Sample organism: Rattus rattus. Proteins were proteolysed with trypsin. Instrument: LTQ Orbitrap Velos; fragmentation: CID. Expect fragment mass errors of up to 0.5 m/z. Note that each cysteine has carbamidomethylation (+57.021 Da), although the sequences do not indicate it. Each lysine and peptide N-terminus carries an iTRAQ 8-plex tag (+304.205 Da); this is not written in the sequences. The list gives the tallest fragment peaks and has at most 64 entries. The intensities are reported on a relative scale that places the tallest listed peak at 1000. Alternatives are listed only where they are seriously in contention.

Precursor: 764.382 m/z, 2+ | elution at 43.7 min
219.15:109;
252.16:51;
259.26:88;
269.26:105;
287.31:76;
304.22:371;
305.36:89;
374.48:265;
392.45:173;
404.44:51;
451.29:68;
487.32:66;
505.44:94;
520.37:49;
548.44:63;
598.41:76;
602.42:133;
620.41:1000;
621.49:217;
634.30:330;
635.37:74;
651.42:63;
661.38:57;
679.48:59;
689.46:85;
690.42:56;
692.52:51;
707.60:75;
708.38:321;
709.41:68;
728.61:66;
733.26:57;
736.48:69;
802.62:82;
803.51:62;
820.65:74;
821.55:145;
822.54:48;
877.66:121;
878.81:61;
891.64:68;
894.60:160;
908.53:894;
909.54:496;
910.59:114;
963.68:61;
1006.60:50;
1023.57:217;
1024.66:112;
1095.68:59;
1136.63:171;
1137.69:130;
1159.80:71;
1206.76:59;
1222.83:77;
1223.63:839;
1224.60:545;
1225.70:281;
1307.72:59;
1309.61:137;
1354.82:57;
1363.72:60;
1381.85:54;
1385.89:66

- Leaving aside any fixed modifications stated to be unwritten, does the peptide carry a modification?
  Yes, this peptide carries dioxidation on W7.

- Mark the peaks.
  287.31: y2-NH3, 304.22: y2, 392.45: b1, 487.32: b2-H2O, 505.44: b2, 602.42: b3-H2O, 620.41: b3, 621.49: b3 M+1, 634.30: y4-NH3, 635.37: y4-NH3 M+1, 651.42: y4, 679.48: a4, 689.46: b4-H2O, 707.60: b4, 708.38: y5, 709.41: y5 M+1, 802.62: b5-H2O, 820.65: b5, 821.55: y6, 822.54: y6 M+1, 877.66: b6, 878.81: b6 M+1, 908.53: y7, 909.54: y7 M+1, 1006.60: y8-NH3, 1023.57: y8, 1024.66: y8 M+1, 1095.68: b7, 1136.63: y9, 1137.69: y9 M+1, 1206.76: b8-H2O

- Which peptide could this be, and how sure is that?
  SLDSLGW[Dioxidation]EER (confidence 90%)

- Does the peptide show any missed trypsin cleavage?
  There are none.

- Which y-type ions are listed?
  y2, y4, y5, y6, y7, y8 and y9.

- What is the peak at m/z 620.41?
  The signal at m/z 620.41 is annotated b3: the first 3 residues (SLD), charge 1+.